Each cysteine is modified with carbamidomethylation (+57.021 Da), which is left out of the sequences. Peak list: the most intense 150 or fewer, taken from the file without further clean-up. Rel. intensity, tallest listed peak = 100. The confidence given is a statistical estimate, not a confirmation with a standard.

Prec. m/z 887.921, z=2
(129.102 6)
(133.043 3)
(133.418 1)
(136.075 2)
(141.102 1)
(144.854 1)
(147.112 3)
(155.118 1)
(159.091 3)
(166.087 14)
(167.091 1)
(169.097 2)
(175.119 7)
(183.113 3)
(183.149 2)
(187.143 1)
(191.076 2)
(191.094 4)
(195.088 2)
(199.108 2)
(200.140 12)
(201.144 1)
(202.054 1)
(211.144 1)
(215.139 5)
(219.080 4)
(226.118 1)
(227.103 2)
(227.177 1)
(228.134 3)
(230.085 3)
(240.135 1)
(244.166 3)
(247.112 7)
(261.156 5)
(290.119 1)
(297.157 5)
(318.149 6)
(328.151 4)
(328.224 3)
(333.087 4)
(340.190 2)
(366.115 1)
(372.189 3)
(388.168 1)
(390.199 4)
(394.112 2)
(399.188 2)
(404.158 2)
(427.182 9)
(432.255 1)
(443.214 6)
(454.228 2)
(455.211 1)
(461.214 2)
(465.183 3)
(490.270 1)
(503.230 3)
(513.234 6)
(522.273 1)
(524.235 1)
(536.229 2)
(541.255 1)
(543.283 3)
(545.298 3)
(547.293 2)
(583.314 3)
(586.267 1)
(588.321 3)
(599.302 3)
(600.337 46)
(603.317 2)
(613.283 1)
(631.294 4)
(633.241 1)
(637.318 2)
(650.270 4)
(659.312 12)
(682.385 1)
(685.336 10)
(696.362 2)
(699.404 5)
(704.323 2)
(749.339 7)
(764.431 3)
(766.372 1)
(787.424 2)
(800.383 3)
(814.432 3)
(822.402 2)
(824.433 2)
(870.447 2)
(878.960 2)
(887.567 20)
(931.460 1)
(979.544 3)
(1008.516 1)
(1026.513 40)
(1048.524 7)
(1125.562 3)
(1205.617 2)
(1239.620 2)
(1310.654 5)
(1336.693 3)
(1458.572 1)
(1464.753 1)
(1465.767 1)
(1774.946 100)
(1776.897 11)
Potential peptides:
1) VM(ox)AM(ox)ANVPDDVPIENK 0.99
Explained intensity: 36%
Bonds covered: 12 of 15
Protein: Protein translocase subunit SecA (secA, A0ABY3Z7G9)
Species: Streptomyces rimosus
Peak labels: 129.102 -> y1-H2O, 147.112 -> y1, 183.113 -> b2-CH4SO, 247.112 -> b2, 261.156 -> y2, 290.119 -> int(AM(ox)A), 318.149 -> b3, 340.190 -> int(PIE), 366.115 -> int(M(ox)AM(ox)), 372.189 -> y3-H2O, 390.199 -> y3, 404.158 -> int(AM(ox)AN), 427.182 -> int(VPDD), 454.228 -> int(PIEN), 465.183 -> b4, 524.235 -> int(PDDVP), 536.229 -> b5, 583.314 -> y5-NH3, 586.267 -> b6-CH4SO, 600.337 -> y5, 633.241 -> b6-NH3, 637.318 -> int(PDDVPI), 650.270 -> b6, 682.385 -> y6-NH3, 685.336 -> b7-CH4SO, 699.404 -> y6, 749.339 -> b7, 814.432 -> y7, 1008.516 -> y9-H2O, 1026.513 -> y9, 1239.620 -> y11, 1310.654 -> y12

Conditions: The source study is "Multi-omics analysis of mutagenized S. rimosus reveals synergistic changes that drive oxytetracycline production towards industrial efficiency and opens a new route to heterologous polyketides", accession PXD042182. The sample was obtained from Streptomyces rimosus subsp. rimosus. Conditions of this sample: material: cells. Digestion enzyme: trypsin. Run on Q Exactive HF. The software merged each recognised isotope cluster into one peak at charge 1.